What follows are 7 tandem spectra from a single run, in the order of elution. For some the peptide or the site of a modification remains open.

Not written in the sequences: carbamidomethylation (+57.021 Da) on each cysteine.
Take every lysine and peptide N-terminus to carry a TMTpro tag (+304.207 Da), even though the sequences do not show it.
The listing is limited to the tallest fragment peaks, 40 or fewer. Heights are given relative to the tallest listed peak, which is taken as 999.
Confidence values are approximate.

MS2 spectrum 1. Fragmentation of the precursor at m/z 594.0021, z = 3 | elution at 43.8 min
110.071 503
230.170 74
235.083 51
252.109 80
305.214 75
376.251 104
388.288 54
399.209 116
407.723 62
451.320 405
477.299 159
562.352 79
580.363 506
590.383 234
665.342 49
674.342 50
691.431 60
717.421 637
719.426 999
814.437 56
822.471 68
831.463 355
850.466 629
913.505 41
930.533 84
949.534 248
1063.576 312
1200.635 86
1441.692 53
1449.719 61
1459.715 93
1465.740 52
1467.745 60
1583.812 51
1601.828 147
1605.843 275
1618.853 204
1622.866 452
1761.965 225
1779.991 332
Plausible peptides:
- ATLEMVNHEK	99%
Modifications: only the fixed ones
Calculated mass: 1778.9846 Da
Share of listed intensity explained: 75%
Backbone bonds with an ion: 9 of 9
Organism: Rattus norvegicus
Measured neutral mass: 1778.984 Da
Annotation:
imm. H: 110.071
int NH: 252.109
intact tag: 305.214
b1: 376.251
y4-NH3++: 407.723
y1: 451.320
b2: 477.299
y2-H2O: 562.352
y2: 580.363
b3: 590.383
b9++: 665.342
a4: 691.431
y3: 717.421
b4: 719.426
y4-NH3: 814.437
a5: 822.471
y4: 831.463
b5: 850.466
y5-NH3: 913.505
y5: 930.533
b6: 949.534
b7: 1063.576
b8: 1200.635
parent: 1779.991

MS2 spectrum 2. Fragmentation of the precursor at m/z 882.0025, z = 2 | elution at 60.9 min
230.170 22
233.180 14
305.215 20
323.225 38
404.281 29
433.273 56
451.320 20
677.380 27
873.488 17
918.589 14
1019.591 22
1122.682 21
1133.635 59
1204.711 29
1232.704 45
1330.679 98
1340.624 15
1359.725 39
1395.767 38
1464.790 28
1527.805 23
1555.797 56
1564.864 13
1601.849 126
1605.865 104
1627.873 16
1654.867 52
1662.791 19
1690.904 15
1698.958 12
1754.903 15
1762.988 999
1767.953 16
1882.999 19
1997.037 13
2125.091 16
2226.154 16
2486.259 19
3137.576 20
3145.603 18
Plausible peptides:
- VTAQQQLEVLSSR	60%
- anything else	40%
Measured neutral mass: 1761.990 Da
Annotation:
intact tag: 305.215
b1: 404.281
parent-NH3++: 873.488
y12: 1359.725
parent: 1762.988

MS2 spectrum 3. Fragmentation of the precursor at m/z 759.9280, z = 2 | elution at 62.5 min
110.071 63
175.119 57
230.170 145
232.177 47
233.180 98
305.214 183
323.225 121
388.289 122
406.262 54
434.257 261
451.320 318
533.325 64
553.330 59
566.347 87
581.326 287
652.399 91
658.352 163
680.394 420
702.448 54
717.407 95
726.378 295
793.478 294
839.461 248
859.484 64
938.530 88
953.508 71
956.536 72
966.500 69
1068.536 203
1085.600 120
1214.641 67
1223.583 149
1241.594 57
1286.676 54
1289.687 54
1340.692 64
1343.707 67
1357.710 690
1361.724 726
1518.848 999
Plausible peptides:
- EFVICDK	99%
Modifications: only the fixed ones
Calculated mass: 1517.8409 Da
Share of listed intensity explained: 56%
Backbone bonds with an ion: 6 of 6
Organism: Rattus norvegicus
Measured neutral mass: 1517.841 Da
Annotation:
intact tag: 305.214
a1: 406.262
b1: 434.257
y1: 451.320
a2: 553.330
y2: 566.347
b2: 581.326
a3: 652.399
b3: 680.394
y3: 726.378
b4: 793.478
y4: 839.461
y5: 938.530
b5: 953.508
b6: 1068.536
y6: 1085.600
parent: 1518.848

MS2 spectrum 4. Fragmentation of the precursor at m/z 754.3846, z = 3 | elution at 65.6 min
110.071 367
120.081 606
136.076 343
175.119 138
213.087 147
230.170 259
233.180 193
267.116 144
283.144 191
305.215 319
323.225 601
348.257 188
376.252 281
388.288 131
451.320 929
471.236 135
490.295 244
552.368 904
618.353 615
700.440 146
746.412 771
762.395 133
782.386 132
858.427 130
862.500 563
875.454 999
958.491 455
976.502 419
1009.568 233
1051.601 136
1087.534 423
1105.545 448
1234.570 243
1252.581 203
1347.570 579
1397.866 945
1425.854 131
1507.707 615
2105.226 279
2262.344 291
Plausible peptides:
- ANQQETEM[Oxidation]FYFTK	99%
Modifications: oxidation on M8
Calculated mass: 2260.1331 Da
Share of listed intensity explained: 62%
Backbone bonds with an ion: 11 of 12
Organism: Rattus norvegicus
Measured neutral mass: 2260.132 Da
Annotation:
imm. F: 120.081
imm. Y: 136.076
intact tag: 305.215
a1: 348.257
b1: 376.252
y1: 451.320
b2: 490.295
y2: 552.368
b3: 618.353
b4: 746.412
b5-NH3: 858.427
y4: 862.500
b5: 875.454
b6-H2O: 958.491
b6: 976.502
y5: 1009.568
b7-H2O: 1087.534
b7: 1105.545
b8-H2O: 1234.570
b8: 1252.581

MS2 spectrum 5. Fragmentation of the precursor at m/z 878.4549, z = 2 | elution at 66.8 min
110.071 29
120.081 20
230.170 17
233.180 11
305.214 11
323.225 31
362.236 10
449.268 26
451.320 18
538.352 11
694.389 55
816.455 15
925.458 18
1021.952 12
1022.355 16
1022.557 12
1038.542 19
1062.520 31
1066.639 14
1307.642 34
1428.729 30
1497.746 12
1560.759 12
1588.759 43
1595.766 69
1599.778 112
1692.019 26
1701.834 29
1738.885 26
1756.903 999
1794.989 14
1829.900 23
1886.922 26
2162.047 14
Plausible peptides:
- GSPQAAMDLSFATR	90%
Modifications: only the fixed ones
Calculated mass: 1754.8946 Da
Share of listed intensity explained: 11%
Backbone bonds with an ion: 4 of 13
Organism: Rattus norvegicus
Measured neutral mass: 1754.895 Da
Annotation:
imm. F: 120.081
intact tag: 305.214
b1: 362.236
b2: 449.268
y6: 694.389
b6: 816.455
b8: 1062.520
y12: 1307.642

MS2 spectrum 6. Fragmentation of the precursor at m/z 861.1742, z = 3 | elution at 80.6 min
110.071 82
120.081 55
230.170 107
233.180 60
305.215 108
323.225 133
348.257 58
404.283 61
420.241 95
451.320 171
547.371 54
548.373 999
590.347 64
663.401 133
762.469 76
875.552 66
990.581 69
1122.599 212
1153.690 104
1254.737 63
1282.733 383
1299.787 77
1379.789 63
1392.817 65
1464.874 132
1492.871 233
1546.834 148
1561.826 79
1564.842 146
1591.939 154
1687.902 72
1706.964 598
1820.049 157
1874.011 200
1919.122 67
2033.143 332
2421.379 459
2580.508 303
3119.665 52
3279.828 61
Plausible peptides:
- DVAMKEPLVDIVDPK	99%
Modifications: only the fixed ones
Calculated mass: 2580.5018 Da
Share of listed intensity explained: 58%
Backbone bonds with an ion: 12 of 14
Measured neutral mass: 2580.501 Da
Annotation:
intact tag: 305.215
b1: 420.241
y1: 451.320
y2: 548.373
b3: 590.347
y3: 663.401
y4: 762.469
y5: 875.552
y6: 990.581
b5: 1153.690
a6: 1254.737
b6: 1282.733
y9: 1299.787
b7: 1379.789
a8: 1464.874
b8: 1492.871
b9: 1591.939
b10: 1706.964
b11: 1820.049
b12: 1919.122

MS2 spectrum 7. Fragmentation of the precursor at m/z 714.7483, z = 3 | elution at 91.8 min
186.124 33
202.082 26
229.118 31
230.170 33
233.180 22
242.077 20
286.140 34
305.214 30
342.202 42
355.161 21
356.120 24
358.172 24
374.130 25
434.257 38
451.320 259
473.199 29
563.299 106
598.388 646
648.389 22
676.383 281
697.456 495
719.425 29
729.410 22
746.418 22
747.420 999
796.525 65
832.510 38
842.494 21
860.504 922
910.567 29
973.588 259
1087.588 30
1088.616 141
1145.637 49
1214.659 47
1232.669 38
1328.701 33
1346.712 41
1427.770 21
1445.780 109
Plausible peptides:
- EELALLDGSNVVFK	99%
Modifications: only the fixed ones
Calculated mass: 2141.2229 Da
Share of listed intensity explained: 95%
Backbone bonds with an ion: 13 of 13
Measured neutral mass: 2141.223 Da
Annotation:
int SN: 202.082
int LD: 229.118
int LDG: 286.140
intact tag: 305.214
int LLD: 342.202
int GSNV: 358.172
int DGSN: 374.130
b1: 434.257
y1: 451.320
b2: 563.299
y2: 598.388
a3: 648.389
b3: 676.383
y3: 697.456
a4: 719.425
b4-H2O: 729.410
b4: 747.420
y4: 796.525
a5: 832.510
b5-H2O: 842.494
b5: 860.504
y5: 910.567
b6: 973.588
b7: 1088.616
b8: 1145.637
b9-H2O: 1214.659
b9: 1232.669
b10-H2O: 1328.701
b10: 1346.712
b11-H2O: 1427.770
b11: 1445.780

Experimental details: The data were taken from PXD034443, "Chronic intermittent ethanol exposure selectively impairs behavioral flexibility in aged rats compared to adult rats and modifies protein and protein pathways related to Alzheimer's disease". The sample originates from Rattus norvegicus. Conditions of this sample: material: hippocampus; time: aged (70 weeks old at start); tmt mix: ethanol gavage and water gavage rats; fraction: 2. Cleaved with trypsin. Instrument: Q Exactive HF.